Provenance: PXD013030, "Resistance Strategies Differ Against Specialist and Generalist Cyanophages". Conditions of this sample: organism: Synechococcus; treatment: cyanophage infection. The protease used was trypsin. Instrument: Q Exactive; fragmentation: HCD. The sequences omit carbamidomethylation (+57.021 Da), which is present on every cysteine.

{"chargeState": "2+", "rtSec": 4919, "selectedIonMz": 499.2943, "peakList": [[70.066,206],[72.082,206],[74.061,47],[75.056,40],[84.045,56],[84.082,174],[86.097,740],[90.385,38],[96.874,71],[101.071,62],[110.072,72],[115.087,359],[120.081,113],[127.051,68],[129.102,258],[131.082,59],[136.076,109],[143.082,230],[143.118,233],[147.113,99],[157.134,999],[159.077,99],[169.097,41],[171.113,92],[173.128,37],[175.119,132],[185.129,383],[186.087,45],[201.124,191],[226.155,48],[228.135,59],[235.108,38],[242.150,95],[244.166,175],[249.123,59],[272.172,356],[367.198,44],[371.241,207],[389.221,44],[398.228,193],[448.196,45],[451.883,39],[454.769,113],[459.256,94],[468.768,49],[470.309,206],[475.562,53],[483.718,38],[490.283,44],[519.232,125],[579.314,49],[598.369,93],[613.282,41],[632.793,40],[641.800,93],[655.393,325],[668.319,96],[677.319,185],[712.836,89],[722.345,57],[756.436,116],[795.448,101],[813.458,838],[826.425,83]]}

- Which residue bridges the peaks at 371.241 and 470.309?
  The residue matching the gap of 99.068 is valine (V), residue mass 99.068.

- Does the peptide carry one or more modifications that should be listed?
  No modifications to list.

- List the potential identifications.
  ALGTGQVVPR (confidence 99%)

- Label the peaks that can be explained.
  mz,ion
175.119,y1 +R
272.172,y2 +P
371.241,y3 +V
470.309,y4 +V
598.369,y5 +Q
655.393,y6 +G
756.436,y7 +T
813.458,y8 +G
185.129,b2 +AL
242.150,b3 +G
795.448,y8-H2O
398.228,y8-H2O 2+
454.769,y9-H2O 2+
157.134,a2
490.283,parent-H2O 2+
131.082,internal GT-CO
143.118,internal LG-CO
159.077,internal GT
171.113,internal LG
186.087,internal GQ
228.135,internal QV
70.066,immonium P
72.082,immonium V
74.061,immonium T
84.045,immonium Q-NH3
86.097,immonium L/I
101.071,immonium Q

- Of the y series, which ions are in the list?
  y1, y2, y3, y4, y5, y6, y7 and y8.

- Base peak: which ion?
  Identity of m/z 157.134: a2 - the first 2 residues (AL), charge 1+, minus CO.

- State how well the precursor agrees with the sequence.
  The calculated m/z comes out at 499.2931, for an error of +2.4 ppm.